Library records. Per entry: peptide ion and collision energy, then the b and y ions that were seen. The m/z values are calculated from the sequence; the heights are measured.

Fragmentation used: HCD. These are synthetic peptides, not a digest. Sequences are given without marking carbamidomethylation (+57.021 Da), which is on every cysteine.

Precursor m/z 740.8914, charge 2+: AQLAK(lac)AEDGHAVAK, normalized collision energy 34
147.113 0.08 y1
200.103 1.00 b2
218.150 0.17 y2
313.187 0.44 b3
317.218 0.08 y3
349.185 0.02 y7++
384.224 0.10 b4
388.255 0.11 y4
525.314 0.04 y5
549.283 0.08 y10++
582.336 0.22 y6
584.340 0.04 b5
584.801 0.04 y11++
641.344 0.05 y12++
655.377 0.02 b6
697.363 0.15 y7
826.405 0.22 y8
897.442 0.59 y9
1093.527 0.04 b10
1097.559 0.38 y10
1164.564 0.05 b11
1168.596 0.42 y11
1263.633 0.05 b12
1281.680 0.25 y12
1334.670 0.02 b13

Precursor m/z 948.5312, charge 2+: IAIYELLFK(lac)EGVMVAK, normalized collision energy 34
147.113 0.32 y1
185.128 0.87 b2
218.150 0.55 y2
298.213 0.46 b3
317.218 0.26 y3
448.259 0.65 y4
461.276 0.26 b4
547.327 0.15 y5
590.318 0.76 b5
604.349 0.57 y6
703.403 0.42 b6
733.391 0.53 y7
933.507 0.50 y8
1080.576 1.00 y9
1193.660 0.59 y10
1306.744 0.41 y11
1435.786 0.31 y12
1598.850 0.18 y13

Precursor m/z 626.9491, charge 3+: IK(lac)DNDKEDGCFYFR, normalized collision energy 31
175.119 1.00 y1
243.129 0.60 y3++
314.207 0.55 b2
322.187 0.22 y2
396.679 0.13 y5++
425.189 0.07 y6++
429.234 0.28 b3
458.225 0.50 b7++
482.703 0.04 y7++
485.251 0.38 y3
515.738 0.14 b8++
632.319 0.60 y4
658.304 0.23 b5
697.798 0.08 b11++
849.371 0.25 y6
915.442 0.14 b7
964.398 0.04 y7

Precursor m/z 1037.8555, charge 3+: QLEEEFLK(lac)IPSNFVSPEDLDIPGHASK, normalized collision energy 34
147.113 0.11 y1
234.145 0.04 y2
242.150 0.13 b2
305.182 0.08 y3
371.193 0.12 b3
442.241 0.05 y4
545.277 0.06 b8++
596.315 1.00 y6
683.336 0.04 y13++
709.399 0.25 y7
776.346 0.08 b6
824.417 0.08 b13++
824.426 0.08 y8
889.430 0.09 b7
937.510 0.07 y9
1052.537 0.12 y10
1089.546 0.12 b8
1278.632 0.25 y12
1365.664 0.29 y13
1464.733 0.07 y14

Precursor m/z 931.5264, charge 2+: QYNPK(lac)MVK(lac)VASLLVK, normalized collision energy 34
147.113 1.00 y1
246.181 0.44 y2
292.129 0.98 b2
359.265 0.27 y3
406.172 0.81 b3
472.349 0.16 y4
503.225 0.26 b4
559.381 0.46 y5
630.419 0.67 y6
703.341 0.29 b5
728.944 0.77 y12++
834.381 0.40 b6
929.603 0.92 y8
1028.671 0.74 y9
1159.712 0.83 y10
1359.828 0.29 y11
1390.703 0.19 b11
1456.881 0.80 y12
1570.924 0.21 y13